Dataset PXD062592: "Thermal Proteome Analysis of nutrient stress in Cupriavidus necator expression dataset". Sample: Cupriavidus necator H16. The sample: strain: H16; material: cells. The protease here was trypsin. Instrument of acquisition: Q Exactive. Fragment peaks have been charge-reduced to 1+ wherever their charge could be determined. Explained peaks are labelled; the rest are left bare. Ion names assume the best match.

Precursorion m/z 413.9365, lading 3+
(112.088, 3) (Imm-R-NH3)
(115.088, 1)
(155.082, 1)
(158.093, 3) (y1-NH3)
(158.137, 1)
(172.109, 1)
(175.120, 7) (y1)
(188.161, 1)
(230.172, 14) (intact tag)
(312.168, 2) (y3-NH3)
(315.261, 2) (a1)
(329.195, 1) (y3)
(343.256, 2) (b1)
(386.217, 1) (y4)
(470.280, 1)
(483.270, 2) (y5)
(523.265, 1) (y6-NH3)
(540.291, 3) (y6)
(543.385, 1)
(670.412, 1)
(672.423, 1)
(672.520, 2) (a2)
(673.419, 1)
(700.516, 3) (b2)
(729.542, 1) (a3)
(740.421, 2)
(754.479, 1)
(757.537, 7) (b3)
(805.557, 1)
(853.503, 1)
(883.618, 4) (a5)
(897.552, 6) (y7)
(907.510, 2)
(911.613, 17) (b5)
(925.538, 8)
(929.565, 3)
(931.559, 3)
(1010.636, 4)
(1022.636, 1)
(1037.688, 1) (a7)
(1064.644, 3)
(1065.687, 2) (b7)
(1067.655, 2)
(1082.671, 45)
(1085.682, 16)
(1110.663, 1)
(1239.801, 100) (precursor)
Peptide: [TMT6plex]-IK[TMT6plex]GPGPGR
Posterior probability: 0.99
Elemental formula: C50[13C]8H100N14[15N]2O13
Precursor error: +1.0 ppm
Bonds covered: 6 of 7
Observed mass: 1238.788 Da
Order not fixed by the main ion series: P6-G7